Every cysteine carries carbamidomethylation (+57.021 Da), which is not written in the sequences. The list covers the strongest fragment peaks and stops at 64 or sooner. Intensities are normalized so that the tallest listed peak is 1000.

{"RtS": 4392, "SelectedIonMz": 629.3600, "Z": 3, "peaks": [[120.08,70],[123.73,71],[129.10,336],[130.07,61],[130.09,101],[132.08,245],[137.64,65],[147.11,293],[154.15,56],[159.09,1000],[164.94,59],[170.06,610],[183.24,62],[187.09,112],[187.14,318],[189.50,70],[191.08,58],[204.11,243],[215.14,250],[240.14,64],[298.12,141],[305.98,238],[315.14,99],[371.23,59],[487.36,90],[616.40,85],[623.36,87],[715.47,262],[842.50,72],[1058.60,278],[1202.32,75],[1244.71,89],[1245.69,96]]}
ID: WQTLLSVDDLVEKLVK
Conf.: good, 90%
Modified residues: none
Theoretical neutral mass: 1885.0561 Da
Mass error: +1.1 ppm
Intensity explained: 60%
Backbone bonds with an ion: 7 of 15
Protein: N-acetylglucosamine-6-sulfatase (GNS, P15586)
Measured neutral mass: 1885.058 Da
Matched peaks:
147.11  y1
487.36  y4
616.40  y5
715.47  y6
1058.60  y9
1244.71  y11
315.14  b2
129.10  y1-H2O
130.09  y1-NH3
298.12  b2-NH3
623.36  precursor-H2O³⁺
187.14  int. TL-CO
215.14  int. TL
371.23  int. EKL
159.09  imm W

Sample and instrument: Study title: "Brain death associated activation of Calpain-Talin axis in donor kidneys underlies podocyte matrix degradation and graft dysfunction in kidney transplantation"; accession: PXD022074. The sample derives from Homo sapiens. Sample conditions: run type: fraction series; material: kidney cortex biopsy, pooled; fraction: gel slice 14. The proteins underwent trypsin digestion. Acquired on Q Exactive HF.